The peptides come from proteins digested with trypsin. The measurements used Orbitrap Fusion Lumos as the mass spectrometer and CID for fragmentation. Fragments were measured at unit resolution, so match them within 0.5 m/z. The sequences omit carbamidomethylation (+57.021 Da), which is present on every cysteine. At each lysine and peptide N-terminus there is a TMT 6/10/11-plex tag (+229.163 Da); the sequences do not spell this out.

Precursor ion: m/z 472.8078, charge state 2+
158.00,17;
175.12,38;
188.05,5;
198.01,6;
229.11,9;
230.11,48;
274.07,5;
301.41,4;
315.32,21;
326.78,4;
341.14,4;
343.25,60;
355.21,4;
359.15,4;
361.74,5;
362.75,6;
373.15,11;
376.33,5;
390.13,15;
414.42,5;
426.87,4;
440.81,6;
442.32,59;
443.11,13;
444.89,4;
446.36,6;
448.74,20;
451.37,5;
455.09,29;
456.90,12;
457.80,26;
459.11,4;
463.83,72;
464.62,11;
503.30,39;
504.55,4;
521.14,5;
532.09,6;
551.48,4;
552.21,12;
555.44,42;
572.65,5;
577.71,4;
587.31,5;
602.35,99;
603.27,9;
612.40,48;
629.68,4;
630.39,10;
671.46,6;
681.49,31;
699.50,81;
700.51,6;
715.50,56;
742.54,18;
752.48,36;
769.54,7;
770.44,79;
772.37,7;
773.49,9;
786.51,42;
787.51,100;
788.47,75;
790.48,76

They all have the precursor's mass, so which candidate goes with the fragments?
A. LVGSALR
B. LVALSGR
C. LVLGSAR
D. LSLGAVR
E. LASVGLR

C
b and y ion matches: 9 for A, 7 for B, 11 for C, 7 for D and 6 for E.

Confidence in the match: 99%
What each peak is: {"y1-NH3": 158.00, "y1": 175.12, "y2-NH3": 229.11, "a1": 315.32, "b1": 343.25, "y4-NH3": 373.15, "y4": 390.13, "a2": 414.42, "b2": 442.32, "prec-H2O++": 463.83, "y5": 503.30, "b3": 555.44, "y6": 602.35, "y6 M+1": 603.27, "b4": 612.40, "a5": 671.46, "b5-H2O": 681.49, "b5": 699.50, "b5 M+1": 700.51, "a6": 742.54, "b6-H2O": 752.48, "b6": 770.44}